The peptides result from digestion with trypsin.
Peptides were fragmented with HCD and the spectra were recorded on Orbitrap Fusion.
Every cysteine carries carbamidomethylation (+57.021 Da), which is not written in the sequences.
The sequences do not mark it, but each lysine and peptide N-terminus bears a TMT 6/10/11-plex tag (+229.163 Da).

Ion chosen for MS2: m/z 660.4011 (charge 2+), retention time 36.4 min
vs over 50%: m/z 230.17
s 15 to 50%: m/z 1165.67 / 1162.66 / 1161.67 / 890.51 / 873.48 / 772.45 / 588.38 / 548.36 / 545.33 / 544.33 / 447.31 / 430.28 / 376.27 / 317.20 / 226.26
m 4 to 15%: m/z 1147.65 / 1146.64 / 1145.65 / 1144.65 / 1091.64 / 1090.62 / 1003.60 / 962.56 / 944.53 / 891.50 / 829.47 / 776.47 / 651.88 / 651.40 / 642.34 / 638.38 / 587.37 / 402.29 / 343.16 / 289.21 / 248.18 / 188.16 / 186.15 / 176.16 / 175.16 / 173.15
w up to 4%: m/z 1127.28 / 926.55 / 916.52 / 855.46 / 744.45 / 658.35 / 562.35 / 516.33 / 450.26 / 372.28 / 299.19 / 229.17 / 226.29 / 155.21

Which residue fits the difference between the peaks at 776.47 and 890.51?
Gap 114.04: asparagine (N), residue mass 114.04.

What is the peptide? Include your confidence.
SLNDITAK - highly likely

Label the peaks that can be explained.
376.27  y1
447.31  y2
548.36  y3
776.47  y5
890.51  y6
1003.60  y7
317.20  b1
430.28  b2
544.33  b3
772.45  b5
873.48  b6
944.53  b7
289.21  a1
402.29  a2
516.33  a3
651.40  prec-H2O++
651.88  prec-NH3++
343.16  LND internal
230.17  cleaved tag

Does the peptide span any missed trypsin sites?
Missed cleavages: none.

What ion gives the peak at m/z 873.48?
The peak at m/z 873.48 belongs to b6, i.e. the first 6 residues (SLNDIT), charge 1+.

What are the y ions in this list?
y1, y2, y3, y5, y6 and y7.

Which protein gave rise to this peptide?
ATP synthase peripheral stalk subunit OSCP, mitochondrial (ATP5PO, P48047), residues 91 to 98.